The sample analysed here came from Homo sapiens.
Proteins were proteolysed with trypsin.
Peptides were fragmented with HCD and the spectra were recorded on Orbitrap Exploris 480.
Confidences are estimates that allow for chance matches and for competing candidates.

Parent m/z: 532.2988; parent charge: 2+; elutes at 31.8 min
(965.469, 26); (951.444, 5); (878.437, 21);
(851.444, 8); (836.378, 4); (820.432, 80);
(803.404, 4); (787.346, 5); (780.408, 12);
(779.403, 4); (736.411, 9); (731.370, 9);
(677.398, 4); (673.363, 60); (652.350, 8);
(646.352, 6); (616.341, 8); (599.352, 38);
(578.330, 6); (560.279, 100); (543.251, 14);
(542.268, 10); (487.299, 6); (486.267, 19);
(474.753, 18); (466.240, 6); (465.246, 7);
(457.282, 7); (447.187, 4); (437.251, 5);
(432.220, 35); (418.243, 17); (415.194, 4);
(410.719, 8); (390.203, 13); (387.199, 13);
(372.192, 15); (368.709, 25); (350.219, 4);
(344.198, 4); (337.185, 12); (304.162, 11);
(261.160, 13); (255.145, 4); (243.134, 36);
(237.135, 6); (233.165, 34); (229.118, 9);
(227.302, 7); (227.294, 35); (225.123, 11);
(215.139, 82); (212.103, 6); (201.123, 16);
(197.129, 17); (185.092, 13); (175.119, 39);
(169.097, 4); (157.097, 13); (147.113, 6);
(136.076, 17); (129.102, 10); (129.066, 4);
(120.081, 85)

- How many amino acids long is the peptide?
  9 amino acid residues.

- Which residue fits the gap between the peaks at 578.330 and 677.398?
  gap=99.068; residue=valine (V); residue mass=99.068

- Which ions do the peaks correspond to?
  175.119 -> y1 | 201.123 -> a2 | 229.118 -> b2 | 368.709 -> y6++ | 387.199 -> y3 | 418.243 -> y7++ | 437.251 -> a4 | 465.246 -> b4 | 486.267 -> y4 | 578.330 -> b5 | 599.352 -> y5 | 677.398 -> b6 | 736.411 -> y6

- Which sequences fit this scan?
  {"IDVHLVPDR": "99%"}

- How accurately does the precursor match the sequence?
  Error in ppm: +0.8 (calculated m/z 532.2984).

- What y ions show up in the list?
  y1, y3, y4, y5, y6 and y7.